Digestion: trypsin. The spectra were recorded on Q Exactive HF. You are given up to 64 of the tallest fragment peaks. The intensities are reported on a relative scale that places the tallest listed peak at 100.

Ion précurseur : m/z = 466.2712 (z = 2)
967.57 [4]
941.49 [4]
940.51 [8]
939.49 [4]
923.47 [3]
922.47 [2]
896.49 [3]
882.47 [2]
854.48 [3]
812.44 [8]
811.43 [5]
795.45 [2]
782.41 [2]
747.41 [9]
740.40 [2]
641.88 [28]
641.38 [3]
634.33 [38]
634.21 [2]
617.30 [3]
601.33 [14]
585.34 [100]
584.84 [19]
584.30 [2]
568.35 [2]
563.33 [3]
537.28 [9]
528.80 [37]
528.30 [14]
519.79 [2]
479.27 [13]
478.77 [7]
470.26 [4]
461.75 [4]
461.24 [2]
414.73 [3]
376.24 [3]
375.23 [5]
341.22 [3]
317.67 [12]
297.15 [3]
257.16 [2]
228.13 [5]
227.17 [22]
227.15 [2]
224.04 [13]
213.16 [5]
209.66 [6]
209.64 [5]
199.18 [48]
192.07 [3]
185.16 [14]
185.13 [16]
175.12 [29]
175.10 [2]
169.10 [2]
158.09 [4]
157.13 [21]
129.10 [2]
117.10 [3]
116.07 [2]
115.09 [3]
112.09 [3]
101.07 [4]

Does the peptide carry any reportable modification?
Modifications to report: none.

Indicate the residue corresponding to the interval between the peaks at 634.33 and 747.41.
The spacing of 113.08 matches leucine or isoleucine (L/I), whose residue mass is 113.08.

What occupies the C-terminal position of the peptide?
Arginine, symbol R.

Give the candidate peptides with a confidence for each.
AILPAQYR
Chance of being right: 0.95
Other candidates: none

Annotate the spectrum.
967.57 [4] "unknown"
941.49 [4] "unknown"
940.51 [8] "unknown"
939.49 [4] "unknown"
923.47 [3] "unknown"
922.47 [2] "unknown"
896.49 [3] "unknown"
882.47 [2] "unknown"
854.48 [3] "unknown"
812.44 [8] "unknown"
811.43 [5] "unknown"
795.45 [2] "unknown"
782.41 [2] "unknown"
747.41 [9] "y6"
740.40 [2] "b7-NH3"
641.88 [28] "unknown"
641.38 [3] "unknown"
634.33 [38] "y5"
634.21 [2] "unknown"
617.30 [3] "y5-NH3"
601.33 [14] "unknown"
585.34 [100] "unknown"
584.84 [19] "unknown"
584.30 [2] "unknown"
568.35 [2] "unknown"
563.33 [3] "unknown"
537.28 [9] "y4"
528.80 [37] "unknown"
528.30 [14] "unknown"
519.79 [2] "unknown"
479.27 [13] "unknown"
478.77 [7] "unknown"
470.26 [4] "unknown"
461.75 [4] "unknown"
461.24 [2] "unknown"
414.73 [3] "unknown"
376.24 [3] "unknown"
375.23 [5] "unknown"
341.22 [3] "unknown"
317.67 [12] "y5^2"
297.15 [3] "internal-PAQ"
257.16 [2] "unknown"
228.13 [5] "unknown"
227.17 [22] "unknown"
227.15 [2] "unknown"
224.04 [13] "unknown"
213.16 [5] "unknown"
209.66 [6] "unknown"
209.64 [5] "unknown"
199.18 [48] "unknown"
192.07 [3] "unknown"
185.16 [14] "unknown"
185.13 [16] "b2"
175.12 [29] "y1"
175.10 [2] "unknown"
169.10 [2] "unknown"
158.09 [4] "y1-NH3"
157.13 [21] "a2"
129.10 [2] "unknown"
117.10 [3] "unknown"
116.07 [2] "unknown"
115.09 [3] "unknown"
112.09 [3] "imm. R-NH3"
101.07 [4] "imm. Q"

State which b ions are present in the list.
b2.

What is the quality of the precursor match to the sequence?
Calculation gives m/z 466.2716, hence an error of -0.9 ppm.

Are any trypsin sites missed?
None were missed.

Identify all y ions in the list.
y1, y4, y5 and y6.